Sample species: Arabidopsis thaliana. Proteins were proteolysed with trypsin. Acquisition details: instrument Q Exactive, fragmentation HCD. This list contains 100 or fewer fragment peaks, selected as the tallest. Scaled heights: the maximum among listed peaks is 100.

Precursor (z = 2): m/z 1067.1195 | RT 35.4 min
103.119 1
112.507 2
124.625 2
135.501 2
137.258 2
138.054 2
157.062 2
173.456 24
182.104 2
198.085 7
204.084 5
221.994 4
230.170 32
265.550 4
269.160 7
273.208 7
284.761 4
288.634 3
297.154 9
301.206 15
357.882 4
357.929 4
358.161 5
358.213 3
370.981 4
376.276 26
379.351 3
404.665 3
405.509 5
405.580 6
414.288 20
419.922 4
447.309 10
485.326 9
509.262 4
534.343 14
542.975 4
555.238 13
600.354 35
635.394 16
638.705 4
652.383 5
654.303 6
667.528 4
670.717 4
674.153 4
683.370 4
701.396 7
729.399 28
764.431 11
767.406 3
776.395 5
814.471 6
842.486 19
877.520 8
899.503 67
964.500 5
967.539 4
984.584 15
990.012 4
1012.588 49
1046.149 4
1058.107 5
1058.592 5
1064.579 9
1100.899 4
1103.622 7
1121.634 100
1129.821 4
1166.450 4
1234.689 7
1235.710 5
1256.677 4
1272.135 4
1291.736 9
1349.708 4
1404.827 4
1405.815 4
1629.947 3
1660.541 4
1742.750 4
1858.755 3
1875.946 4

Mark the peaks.
y1 = 376.28, y2 = 447.31, y3 = 534.34, y4 = 635.39, y5 = 764.43, y6 = 877.52, y8 = 1121.63, y10 = 1291.74, y11 = 1404.83, b1 = 301.21, b2 = 414.29, b3 = 485.33, b4 = 600.35, b5 = 729.40, b6 = 842.49, b7 = 899.50, b8 = 1012.59, y8-H2O = 1103.62, a1 = 273.21, a5 = 701.40, a8 = 984.58, precursor-H2O++ = 1058.11, precursor-NH3++ = 1058.59, DEL internal = 358.16, IPF internal = 358.21, tag ion = 230.17

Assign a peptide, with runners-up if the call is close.
[TMT6plex]-ALADELGIPFLETSAK[TMT6plex]
Assignment confidence: fairly confident
Next best: nothing close

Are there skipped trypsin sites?
No, none.

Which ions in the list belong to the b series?
b1, b2, b3, b4, b5, b6, b7 and b8.

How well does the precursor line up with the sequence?
That is an error of +5.1 ppm, since the calculated m/z is 1067.1140.